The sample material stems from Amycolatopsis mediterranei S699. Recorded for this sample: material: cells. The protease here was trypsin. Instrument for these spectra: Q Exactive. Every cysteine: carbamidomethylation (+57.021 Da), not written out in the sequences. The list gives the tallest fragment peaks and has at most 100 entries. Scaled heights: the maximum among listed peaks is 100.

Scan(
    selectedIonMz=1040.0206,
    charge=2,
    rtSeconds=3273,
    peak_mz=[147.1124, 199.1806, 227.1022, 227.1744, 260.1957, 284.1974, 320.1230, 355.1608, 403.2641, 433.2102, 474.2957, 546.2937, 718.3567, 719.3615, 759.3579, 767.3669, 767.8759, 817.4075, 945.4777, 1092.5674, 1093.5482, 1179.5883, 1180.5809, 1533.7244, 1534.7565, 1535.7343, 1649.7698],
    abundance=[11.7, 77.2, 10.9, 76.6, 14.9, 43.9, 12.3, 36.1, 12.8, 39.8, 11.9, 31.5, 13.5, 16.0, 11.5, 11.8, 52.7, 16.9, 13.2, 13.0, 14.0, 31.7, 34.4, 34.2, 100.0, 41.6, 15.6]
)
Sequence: ILGFDPEQSFQVEDDVLK
Reliability: 99%
Chemical formula: C94H143N21O32 | Monoisotopic mass: 2078.0208 Da | Explained intensity: 61% | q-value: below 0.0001 | Protein match: Transketolase (RAM_14275, A0A9R0NVE1) | Order not fixed by the main ion series: F4-D5, P6-Q8, Q11-V12, E13-D14, D15-V16
Explained peaks: 147.11 y(1) | 199.18 a(2) | 227.10 internal PE | 227.17 b(2) | 260.20 y(2) | 284.20 b(3) | 320.12 internal GFD | 355.16 internal PEQ | 433.21 internal LGFD | 474.30 y(4) | 546.29 b(5) | 718.36 y(6) | 767.37 y(13)++ | 945.48 y(8) | 1092.57 y(9) | 1179.59 y(10) | 1533.72 y(13)